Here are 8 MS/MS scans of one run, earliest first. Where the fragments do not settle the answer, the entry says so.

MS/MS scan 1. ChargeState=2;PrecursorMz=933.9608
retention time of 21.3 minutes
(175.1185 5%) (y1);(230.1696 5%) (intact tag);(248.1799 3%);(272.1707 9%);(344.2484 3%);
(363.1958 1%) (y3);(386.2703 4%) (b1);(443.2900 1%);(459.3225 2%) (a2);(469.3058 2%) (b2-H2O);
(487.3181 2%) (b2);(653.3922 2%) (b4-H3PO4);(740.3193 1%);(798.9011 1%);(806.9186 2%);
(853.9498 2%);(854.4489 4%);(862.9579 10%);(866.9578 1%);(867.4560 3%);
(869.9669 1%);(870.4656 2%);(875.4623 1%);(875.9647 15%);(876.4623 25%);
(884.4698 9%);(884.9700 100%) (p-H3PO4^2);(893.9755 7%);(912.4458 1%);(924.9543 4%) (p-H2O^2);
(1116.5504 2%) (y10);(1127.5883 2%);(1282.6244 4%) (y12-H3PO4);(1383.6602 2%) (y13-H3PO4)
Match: [TMT6plex]-RTPS[Phospho]TSSTLTYSTR - 0.80

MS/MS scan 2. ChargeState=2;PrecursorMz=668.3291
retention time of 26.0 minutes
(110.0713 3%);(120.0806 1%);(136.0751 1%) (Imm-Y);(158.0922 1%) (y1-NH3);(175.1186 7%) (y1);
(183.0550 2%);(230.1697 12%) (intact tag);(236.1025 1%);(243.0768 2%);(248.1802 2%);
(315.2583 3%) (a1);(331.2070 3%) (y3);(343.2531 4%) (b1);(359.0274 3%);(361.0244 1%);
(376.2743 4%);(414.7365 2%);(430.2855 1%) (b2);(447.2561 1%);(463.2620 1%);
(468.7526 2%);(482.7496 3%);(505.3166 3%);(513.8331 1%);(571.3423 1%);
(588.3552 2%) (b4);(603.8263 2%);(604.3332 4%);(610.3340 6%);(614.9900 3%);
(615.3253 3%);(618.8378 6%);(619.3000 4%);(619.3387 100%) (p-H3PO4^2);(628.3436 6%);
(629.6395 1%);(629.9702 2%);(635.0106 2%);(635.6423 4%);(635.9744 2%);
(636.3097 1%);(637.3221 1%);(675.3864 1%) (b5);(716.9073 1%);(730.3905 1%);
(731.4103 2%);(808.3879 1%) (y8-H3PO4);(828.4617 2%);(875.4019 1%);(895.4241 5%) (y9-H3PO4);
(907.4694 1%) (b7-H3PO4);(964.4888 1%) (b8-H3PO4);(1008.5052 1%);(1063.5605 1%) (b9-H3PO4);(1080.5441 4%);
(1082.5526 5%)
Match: [TMT6plex]-ISSASYS[Phospho]GVR - 0.95
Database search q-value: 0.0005 | Residues whose order the peaks leave open: S3-A4, Y6-S7, G8-V9

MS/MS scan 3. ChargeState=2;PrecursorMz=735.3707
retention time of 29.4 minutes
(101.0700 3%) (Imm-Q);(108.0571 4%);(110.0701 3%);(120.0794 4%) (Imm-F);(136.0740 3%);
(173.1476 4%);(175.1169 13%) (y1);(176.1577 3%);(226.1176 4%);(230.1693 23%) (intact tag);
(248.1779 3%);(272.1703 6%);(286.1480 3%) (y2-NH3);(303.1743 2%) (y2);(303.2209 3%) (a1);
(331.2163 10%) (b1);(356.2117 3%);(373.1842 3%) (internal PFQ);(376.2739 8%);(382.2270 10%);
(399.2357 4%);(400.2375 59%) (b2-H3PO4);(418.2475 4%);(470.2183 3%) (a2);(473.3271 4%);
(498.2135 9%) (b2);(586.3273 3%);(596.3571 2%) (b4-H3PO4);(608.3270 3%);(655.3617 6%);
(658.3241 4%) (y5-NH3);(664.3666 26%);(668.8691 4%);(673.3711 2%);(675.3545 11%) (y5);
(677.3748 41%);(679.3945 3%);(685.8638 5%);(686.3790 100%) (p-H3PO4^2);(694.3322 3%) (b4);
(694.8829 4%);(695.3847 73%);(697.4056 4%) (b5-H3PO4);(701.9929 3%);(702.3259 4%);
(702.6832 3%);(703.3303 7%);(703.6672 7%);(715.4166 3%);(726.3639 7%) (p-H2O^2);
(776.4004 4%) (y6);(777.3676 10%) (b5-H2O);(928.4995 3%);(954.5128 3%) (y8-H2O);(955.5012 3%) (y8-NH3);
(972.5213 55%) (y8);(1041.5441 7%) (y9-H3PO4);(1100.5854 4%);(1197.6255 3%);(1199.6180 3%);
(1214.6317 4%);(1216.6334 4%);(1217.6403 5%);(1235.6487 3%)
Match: [TMT6plex]-TS[Phospho]PVTPFQQR - 0.99
Residues whose order the peaks leave open: P3-V4, P6-Q8

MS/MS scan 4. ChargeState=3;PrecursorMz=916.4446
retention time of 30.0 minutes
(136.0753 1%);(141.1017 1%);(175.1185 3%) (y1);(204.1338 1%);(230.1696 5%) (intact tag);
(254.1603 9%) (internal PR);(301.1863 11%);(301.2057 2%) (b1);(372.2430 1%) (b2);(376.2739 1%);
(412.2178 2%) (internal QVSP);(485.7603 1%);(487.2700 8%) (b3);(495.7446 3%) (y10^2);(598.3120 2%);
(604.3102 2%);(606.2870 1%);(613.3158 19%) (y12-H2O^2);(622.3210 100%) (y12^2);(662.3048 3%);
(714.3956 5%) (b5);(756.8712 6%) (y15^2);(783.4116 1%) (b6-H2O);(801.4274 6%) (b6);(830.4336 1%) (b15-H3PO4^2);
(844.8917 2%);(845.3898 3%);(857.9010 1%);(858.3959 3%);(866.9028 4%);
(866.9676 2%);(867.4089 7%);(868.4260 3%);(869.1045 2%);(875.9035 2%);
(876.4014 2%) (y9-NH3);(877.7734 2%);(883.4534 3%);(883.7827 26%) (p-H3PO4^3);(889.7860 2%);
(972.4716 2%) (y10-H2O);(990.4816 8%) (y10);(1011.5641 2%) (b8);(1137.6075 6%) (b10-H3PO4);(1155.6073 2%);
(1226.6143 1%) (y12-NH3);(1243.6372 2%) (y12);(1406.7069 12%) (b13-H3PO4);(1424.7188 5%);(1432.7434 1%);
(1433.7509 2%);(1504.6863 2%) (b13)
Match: [TMT6plex]-AADQVSPLGS[Phospho]PGDPRPPVSSSSSSR - 0.90
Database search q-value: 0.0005 | Residues whose order the peaks leave open: Q4-V5, P7-L8, G9-S10, P11-D13, P14-R15, P16-S24

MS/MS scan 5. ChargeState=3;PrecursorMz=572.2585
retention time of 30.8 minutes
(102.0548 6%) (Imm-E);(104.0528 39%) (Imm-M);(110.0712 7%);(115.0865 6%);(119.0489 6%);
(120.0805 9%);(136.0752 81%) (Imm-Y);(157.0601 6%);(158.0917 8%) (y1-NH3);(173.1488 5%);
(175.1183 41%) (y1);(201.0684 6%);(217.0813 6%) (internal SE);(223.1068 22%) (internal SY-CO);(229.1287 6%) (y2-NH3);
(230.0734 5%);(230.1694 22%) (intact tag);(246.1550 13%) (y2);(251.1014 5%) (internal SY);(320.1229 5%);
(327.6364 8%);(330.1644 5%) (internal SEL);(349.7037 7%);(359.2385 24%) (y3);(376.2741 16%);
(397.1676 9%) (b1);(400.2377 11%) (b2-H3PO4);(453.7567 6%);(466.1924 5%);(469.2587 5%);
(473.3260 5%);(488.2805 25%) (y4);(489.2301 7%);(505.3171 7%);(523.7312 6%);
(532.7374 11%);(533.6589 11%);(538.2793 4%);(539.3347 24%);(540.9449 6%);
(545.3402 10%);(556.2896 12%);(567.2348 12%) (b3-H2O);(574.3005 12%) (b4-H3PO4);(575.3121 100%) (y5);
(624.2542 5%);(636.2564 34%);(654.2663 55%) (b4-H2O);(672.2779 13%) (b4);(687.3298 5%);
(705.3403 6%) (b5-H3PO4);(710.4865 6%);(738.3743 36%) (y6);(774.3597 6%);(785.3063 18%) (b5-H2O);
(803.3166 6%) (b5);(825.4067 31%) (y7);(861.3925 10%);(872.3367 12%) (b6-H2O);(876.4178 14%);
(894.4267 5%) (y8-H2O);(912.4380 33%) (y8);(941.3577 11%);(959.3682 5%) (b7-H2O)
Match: [TMT6plex]-S[Phospho]TSSMSSYSELAR - 0.85; [TMT6plex]-ST[Phospho]SSMSSYSELAR - 0.10
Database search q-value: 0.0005 | Residues whose order the peaks leave open: T2-S4

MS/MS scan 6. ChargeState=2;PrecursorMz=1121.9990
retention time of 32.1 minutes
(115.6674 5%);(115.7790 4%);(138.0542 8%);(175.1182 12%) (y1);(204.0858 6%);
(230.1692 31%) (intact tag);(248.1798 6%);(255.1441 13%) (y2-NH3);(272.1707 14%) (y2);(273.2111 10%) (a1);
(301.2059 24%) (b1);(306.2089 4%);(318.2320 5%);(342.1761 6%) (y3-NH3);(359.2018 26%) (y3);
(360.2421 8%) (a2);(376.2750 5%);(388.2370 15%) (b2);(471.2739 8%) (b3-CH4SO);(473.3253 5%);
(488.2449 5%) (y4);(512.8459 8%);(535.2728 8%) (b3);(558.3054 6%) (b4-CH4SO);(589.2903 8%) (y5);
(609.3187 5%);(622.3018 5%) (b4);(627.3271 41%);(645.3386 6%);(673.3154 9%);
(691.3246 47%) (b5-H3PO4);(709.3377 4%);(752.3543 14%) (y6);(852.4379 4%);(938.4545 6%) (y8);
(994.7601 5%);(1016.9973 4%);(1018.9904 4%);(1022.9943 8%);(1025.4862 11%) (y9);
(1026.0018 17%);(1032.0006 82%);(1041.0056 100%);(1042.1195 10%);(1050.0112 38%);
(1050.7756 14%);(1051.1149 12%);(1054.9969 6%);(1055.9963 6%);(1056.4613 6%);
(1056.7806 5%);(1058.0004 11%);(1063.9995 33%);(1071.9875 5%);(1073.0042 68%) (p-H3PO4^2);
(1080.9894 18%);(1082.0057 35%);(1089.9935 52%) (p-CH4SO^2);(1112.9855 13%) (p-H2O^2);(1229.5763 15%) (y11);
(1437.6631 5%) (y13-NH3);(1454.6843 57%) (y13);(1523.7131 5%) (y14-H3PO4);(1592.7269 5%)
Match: [TMT6plex]-ASM[Oxidation]SS[Phospho]PQGFSSVYTESPR - 0.99
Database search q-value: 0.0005 | Residues whose order the peaks leave open: P6-Q7, G8-F9, S11-V12

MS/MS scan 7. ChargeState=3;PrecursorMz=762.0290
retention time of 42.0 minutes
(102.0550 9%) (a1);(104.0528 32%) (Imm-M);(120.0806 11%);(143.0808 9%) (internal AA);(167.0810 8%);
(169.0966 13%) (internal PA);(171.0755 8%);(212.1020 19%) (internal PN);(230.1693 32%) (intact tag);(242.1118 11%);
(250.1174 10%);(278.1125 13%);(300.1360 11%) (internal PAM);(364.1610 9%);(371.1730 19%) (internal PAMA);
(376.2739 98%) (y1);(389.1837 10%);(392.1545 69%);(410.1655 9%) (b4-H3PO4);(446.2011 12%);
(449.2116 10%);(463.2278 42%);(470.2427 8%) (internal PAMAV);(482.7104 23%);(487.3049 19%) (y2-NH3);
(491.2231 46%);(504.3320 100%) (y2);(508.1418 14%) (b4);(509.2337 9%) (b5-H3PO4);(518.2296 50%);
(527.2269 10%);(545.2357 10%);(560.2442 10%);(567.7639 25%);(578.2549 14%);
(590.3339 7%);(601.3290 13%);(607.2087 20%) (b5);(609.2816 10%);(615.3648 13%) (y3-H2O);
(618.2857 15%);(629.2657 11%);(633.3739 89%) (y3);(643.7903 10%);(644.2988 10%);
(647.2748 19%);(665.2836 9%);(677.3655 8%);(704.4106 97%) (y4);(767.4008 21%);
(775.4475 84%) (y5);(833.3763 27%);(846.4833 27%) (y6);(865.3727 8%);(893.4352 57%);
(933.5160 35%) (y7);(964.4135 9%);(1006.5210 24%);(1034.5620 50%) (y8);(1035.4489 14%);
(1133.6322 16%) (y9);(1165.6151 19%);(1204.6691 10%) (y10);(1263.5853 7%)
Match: [Acetyl]-SS[Phospho]PNVSSPAMAVTSAAAEQK[TMT6plex] - 0.90; [Acetyl]-S[Phospho]SPNVSSPAMAVTSAAAEQK[TMT6plex] - 0.05
Residues whose order the peaks leave open: S1-N4, S6-M10

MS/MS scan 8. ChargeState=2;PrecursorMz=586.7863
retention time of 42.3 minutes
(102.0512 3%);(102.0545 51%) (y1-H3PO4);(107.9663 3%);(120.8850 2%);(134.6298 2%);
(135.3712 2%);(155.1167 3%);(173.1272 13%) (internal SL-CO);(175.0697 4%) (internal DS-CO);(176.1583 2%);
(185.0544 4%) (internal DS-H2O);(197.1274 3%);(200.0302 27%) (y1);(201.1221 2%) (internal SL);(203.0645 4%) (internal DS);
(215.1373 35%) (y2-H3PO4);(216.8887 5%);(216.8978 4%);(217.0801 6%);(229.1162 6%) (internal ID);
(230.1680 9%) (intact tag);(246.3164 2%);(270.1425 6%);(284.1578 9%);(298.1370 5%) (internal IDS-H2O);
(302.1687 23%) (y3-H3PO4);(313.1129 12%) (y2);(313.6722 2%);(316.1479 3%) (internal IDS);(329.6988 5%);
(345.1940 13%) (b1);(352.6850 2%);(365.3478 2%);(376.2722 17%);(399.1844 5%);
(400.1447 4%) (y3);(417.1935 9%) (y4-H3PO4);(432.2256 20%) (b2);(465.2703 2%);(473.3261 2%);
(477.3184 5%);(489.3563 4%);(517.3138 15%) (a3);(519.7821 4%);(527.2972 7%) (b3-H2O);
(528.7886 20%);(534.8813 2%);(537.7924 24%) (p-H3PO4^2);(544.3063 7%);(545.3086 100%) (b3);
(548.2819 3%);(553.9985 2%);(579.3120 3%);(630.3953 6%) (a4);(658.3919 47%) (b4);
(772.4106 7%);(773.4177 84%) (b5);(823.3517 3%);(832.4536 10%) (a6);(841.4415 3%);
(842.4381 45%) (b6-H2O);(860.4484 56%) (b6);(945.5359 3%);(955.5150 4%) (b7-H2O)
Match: [TMT6plex]-DSLIDSLT[Phospho] - 0.99
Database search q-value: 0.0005 | Residues whose order the peaks leave open: none

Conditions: The biological source of the sample is Danio rerio. Liver lysis in 8 M urea, trypsin digestion, TMT labelling and pooling, high-pH reverse-phase fractionation into 6 fractions, IMAC phosphopeptide enrichment; nanoLC (EASY-nLC 1000) Q Exactive Plus DDA, HCD. Sample conditions: material: liver; extract: IMAC phosphopeptide enrichment; tmt mix: wild type and elovl6 knockout livers. Protease for the digest: trypsin. Fragmentation: HCD; instrument: Q Exactive Plus.